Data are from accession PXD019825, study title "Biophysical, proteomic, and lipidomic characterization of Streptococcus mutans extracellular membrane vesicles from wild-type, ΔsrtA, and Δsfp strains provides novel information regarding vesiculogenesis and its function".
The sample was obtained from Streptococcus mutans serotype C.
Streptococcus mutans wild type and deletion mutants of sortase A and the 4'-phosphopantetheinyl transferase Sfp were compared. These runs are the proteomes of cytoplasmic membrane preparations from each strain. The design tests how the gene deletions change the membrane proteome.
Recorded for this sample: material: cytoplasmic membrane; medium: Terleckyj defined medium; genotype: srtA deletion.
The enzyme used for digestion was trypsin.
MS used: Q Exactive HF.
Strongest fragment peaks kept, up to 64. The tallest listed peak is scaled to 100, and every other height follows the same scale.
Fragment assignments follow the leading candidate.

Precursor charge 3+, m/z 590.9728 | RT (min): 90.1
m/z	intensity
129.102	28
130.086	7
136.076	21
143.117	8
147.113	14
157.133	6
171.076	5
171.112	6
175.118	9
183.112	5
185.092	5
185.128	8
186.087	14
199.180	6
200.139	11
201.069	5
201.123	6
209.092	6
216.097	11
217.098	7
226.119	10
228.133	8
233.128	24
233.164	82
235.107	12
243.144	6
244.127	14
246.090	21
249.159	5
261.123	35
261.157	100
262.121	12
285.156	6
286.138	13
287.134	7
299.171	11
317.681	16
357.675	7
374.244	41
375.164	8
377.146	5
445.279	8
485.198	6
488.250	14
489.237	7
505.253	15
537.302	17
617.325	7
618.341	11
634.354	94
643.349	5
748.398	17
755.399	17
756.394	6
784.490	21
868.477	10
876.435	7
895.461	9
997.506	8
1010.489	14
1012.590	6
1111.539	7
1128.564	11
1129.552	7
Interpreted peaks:
147.113 y(1)
537.302 y(4)
634.354 y(5)
317.681 y(5)++
748.398 y(6)
895.461 y(7)
1010.489 y(8)
1111.539 y(9)
261.157 b(2)
374.244 b(3)
445.279 b(4)
876.435 b(8)
129.102 y(1)-H2O
130.086 y(1)-NH3
244.127 y(2)-NH3
617.325 y(5)-NH3
243.144 b(2)-H2O
643.349 b(6)-NH3
233.164 a(2)
157.133 internal IA-CO
185.128 internal IA
186.087 internal AN
200.139 internal IN-CO
216.097 internal NT
228.133 internal IN
233.128 internal PY-CO
261.123 internal PY
287.134 internal ANT
299.171 internal IAN
375.164 internal NPY
377.146 internal DFN
488.250 internal NPYI
136.076 imm Y
Peptide call: FLIANTTDFNPYINK
Certainty: secure
Elemental formula: C83H123N19O24 | Calculated mass: 1769.8988 Da | Precursor mass error: -1.3 ppm | Explained intensity: 71% | Cleavages seen: 10 of 14 | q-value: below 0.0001 | Organism: Streptococcus mutans | Measured neutral mass: 1769.897 Da | Order not shown by the fragments: F1-L2, N5-T6, Y12-N14
Probably mixed in: MNIGQVMELHLGMAAR, 3+, precursor 590.96. Ions: y(1) 175.118, b(2) 246.090, y(5) 505.253, y(6) 618.341, y(7) 755.399, y(8) 868.477, y(10) 1128.564